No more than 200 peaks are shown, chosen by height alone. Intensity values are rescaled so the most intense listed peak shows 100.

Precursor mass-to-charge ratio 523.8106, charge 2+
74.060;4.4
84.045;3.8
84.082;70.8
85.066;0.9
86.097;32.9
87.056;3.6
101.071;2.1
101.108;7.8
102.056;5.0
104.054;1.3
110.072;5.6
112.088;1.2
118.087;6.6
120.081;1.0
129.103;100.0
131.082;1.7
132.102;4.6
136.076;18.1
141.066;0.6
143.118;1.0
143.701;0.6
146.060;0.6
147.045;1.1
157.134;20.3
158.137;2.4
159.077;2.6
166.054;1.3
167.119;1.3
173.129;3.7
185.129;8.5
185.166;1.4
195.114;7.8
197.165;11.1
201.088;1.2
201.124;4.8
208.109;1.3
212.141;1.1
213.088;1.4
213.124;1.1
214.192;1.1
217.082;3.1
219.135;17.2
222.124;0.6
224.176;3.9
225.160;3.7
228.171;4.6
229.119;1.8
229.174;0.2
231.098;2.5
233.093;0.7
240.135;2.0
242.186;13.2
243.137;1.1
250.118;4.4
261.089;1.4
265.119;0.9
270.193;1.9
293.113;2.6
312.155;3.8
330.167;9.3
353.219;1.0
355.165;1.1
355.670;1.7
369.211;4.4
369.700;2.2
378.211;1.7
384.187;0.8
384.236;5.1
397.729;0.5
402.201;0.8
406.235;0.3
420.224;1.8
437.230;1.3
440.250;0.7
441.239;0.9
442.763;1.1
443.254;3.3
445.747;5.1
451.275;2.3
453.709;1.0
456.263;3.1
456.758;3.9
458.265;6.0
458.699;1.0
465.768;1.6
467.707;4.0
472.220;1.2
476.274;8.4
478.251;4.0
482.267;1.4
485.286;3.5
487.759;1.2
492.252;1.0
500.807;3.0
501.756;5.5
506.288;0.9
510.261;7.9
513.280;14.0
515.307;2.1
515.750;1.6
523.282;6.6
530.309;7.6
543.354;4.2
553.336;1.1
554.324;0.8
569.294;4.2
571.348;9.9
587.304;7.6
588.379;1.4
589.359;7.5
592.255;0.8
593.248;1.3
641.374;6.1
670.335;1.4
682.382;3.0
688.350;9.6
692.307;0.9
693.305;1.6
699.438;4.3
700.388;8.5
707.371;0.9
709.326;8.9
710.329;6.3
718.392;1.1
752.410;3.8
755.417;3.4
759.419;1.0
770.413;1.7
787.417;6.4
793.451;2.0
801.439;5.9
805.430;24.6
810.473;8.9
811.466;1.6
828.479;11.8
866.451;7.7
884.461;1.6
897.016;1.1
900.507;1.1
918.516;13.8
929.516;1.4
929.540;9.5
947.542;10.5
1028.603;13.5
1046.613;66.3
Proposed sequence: KLSELKETV (firm)
Theoretical neutral mass: 1045.6019 Da
Share of listed intensity explained: 47%
From protein: Golgin subfamily A member 2 (GOLGA2, Q08379)
Protein's organism: Homo sapiens
Observed mass: 1045.607 Da
Peaks accounted for:
118.087: y1
219.135: y2
476.274: y4
589.359: y5
718.392: y6
805.430: y7
918.516: y8
242.186: b2
458.265: b4
571.348: b5
699.438: b6
828.479: b7
929.540: b8
201.124: y2-H2O
330.167: y3-H2O
700.388: y6-H2O
787.417: y7-H2O
900.507: y8-H2O
224.176: b2-H2O
225.160: b2-NH3
440.250: b4-H2O
441.239: b4-NH3
553.336: b5-H2O
554.324: b5-NH3
810.473: b7-H2O
811.466: b7-NH3
406.235: b7-NH3++
456.263: b8-H2O++
456.758: b8-NH3++
101.108: a1
214.192: a2
543.354: a5
515.307: parent-NH3++
1046.613: parent
443.254: internal-LSEL
74.060: imm T
84.045: imm E-H2O
84.082: imm K-NH3
86.097: imm L/I
102.056: imm E

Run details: The material is from Homo sapiens. Recorded for this sample: extract: MHC class I immunoprecipitated peptides. Was there a digestion step? No, the peptides were measured without protease treatment. MS/MS acquired on orbitrap.